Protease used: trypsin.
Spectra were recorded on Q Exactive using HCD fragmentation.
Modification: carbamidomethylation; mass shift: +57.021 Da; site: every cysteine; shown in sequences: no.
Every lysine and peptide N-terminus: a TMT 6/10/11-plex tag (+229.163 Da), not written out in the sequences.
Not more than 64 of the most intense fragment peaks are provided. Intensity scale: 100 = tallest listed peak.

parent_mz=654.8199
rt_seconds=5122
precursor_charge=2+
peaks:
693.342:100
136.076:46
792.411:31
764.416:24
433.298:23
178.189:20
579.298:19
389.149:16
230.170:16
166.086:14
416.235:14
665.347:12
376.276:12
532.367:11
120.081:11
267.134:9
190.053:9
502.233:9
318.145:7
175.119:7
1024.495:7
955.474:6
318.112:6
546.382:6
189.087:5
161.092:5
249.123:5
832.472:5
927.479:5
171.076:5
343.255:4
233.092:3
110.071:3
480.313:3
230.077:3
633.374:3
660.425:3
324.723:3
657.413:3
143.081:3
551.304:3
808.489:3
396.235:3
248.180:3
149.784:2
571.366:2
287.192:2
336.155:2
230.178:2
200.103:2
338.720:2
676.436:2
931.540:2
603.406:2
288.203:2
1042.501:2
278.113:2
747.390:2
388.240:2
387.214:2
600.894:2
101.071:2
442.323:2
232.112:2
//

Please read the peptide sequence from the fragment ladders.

Neutral precursor mass: 1307.625 Da, from m/z 654.8199 at charge 2+.

b series, reading in from the N-terminus, initial value a proton (1.007):
b1 287.192: +286.185 = G with the terminal +229.16
b2 416.235: +129.043 = E
b3 579.298: +163.063 = Y
b4 693.342: +114.044 = N
b5 792.411: +99.069 = V
b6 955.474: +163.063 = Y
b7 1042.501: +87.027 = S
Taking water and the last b ion from MH+ leaves 248.12 = a gap that could be F + T

Combined: GEYNVYS{248.12}. These steps give only the mass of each gap.

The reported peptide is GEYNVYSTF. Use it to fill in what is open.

248.12 Da is TF, whose residues add up to 248.116.
The whole peptide comes to 1307.624 Da, against 1307.625 measured.

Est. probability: 0.99
Fragment assignments: 120.08 -> Imm-F; 136.08 -> Imm-Y; 161.09 -> int(ST-CO); 166.09 -> y1; 171.08 -> int(ST-H2O); 189.09 -> int(ST); 230.17 -> intact tag; 249.12 -> y2-H2O; 267.13 -> y2; 278.11 -> int(YN); 287.19 -> b1; 336.16 -> y3-H2O; 388.24 -> a2; 416.24 -> b2; 551.30 -> a3; 579.30 -> b3; 665.35 -> a4; 693.34 -> b4; 764.42 -> a5; 792.41 -> b5; 927.48 -> a6; 955.47 -> b6; 1024.50 -> b7-H2O; 1042.50 -> b7